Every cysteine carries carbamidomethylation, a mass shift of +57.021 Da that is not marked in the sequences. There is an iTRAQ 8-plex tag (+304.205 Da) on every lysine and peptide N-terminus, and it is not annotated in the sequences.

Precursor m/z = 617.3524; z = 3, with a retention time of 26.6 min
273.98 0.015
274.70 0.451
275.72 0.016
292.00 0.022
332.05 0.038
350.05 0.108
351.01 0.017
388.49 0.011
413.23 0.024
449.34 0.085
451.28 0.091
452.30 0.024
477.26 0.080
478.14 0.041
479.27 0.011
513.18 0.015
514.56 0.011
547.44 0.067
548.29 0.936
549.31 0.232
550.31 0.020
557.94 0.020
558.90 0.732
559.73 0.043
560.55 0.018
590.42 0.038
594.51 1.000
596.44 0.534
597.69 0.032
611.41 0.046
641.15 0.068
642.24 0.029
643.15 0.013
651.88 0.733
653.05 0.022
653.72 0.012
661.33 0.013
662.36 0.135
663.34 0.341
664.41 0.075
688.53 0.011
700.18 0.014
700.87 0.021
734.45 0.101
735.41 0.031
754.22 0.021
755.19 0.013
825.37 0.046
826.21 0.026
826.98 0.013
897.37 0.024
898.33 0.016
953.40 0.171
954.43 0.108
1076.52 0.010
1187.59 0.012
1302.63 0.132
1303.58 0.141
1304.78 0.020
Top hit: PFIYQYADPK
Match probability: 0.99
Elemental formula: C75[13C]14H132N18[15N]2O22
Theoretical neutral mass: 1849.0235 Da
Share of listed intensity explained: 66%
Cleavages seen: 7 of 9
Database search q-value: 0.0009
Precursor neutral mass: 1849.035 Da
Residues whose order the peaks leave open: P1-I3
Assigned peaks:
451.28,y1
548.29,y2
274.70,y2(2+)
663.34,y3
734.45,y4
897.37,y5
449.34,y5(2+)
662.36,b3
825.37,b4
413.23,b4(2+)
953.40,b5
477.26,b5(2+)
558.90,b6(2+)
1187.59,b7
594.51,b7(2+)
1302.63,b8
611.41,precursor-H2O(3+)
452.30,y1+i
664.41,y3+i
735.41,y4+i
826.21,b4+i
898.33,y5+i
954.43,b5+i

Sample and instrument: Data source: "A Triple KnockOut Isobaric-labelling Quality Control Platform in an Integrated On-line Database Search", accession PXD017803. Sample: Saccharomyces cerevisiae. The digestion used trypsin. The peptide ions were fragmented by CID. Fragment tolerance: 0.5 m/z.